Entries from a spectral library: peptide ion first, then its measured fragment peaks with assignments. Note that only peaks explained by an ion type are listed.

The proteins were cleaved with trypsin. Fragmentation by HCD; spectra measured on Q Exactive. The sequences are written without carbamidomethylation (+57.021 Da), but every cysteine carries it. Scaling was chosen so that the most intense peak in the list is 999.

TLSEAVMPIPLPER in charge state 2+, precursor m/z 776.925
173.129 (64) <int. LS-CO>
175.119 (212) <y1>
183.149 (120) <int. PI-CO>
187.144 (701) <a2>
201.087 (113) <int. EA>
201.123 (122) <int. LS>
211.144 (102) <int. PI>
215.139 (294) <b2>
217.082 (240) <int. SE>
227.103 (76) <int. PE>
270.108 (108) <int. SEA-H2O>
284.160 (89) <b3-H2O>
288.119 (444) <int. SEA>
300.156 (65) <int. EAV>
302.171 (73) <b3>
384.188 (219) <y3-NH3>
387.188 (111) <int. SEAV>
401.216 (191) <y3>
413.204 (79) <b4-H2O>
484.240 (219) <b5-H2O>
502.251 (84) <b5>
583.309 (88) <b6-H2O>
594.325 (70) <y5-NH3>
611.352 (302) <y5>
821.488 (999) <y7>
952.529 (415) <y8>
1051.597 (199) <y9>
1122.636 (83) <y10>
1338.712 (77) <y12>
Reliability: 99%

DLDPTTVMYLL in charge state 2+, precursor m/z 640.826
104.053 (148) <imm. M>
132.102 (274) <y1>
136.076 (888) <imm. Y>
171.113 (77) <int. PT-CO>
181.097 (59) <int. PT-H2O>
199.108 (73) <int. PT>
201.123 (999) <a2>
229.118 (332) <b2>
231.116 (54) <int. VM>
245.186 (236) <y2>
249.160 (169) <int. YL-CO>
267.116 (128) <int. MY-CO>
277.155 (103) <int. YL>
282.145 (242) <int. PTT-H2O>
295.111 (131) <int. MY>
300.155 (83) <int. PTT>
344.145 (103) <b3>
399.224 (151) <int. PTTV>
530.265 (57) <int. PTTVM>
724.352 (57) <b7-H2O>
742.363 (91) <b7>
873.403 (80) <b8>
Reliability: 99%

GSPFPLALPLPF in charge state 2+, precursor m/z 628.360
120.081 (140) <imm. F>
145.061 (14) <b2>
224.103 (67) <b3-H2O>
242.114 (16) <b3>
245.128 (80) <y2-H2O>
263.139 (999) <y2>
282.181 (170) <int. PLA>
308.197 (26) <int. PLP>
324.229 (29) <int. LPL>
342.182 (26) <int. PFP>
376.223 (17) <y3>
395.265 (80) <int. PLAL>
455.264 (29) <y4-H2O>
473.276 (17) <y4>
492.318 (63) <int. PLALP>
526.304 (42) <int. PFPLA>
586.361 (14) <y5>
639.386 (37) <int. PFPLAL>
Reliability: 99%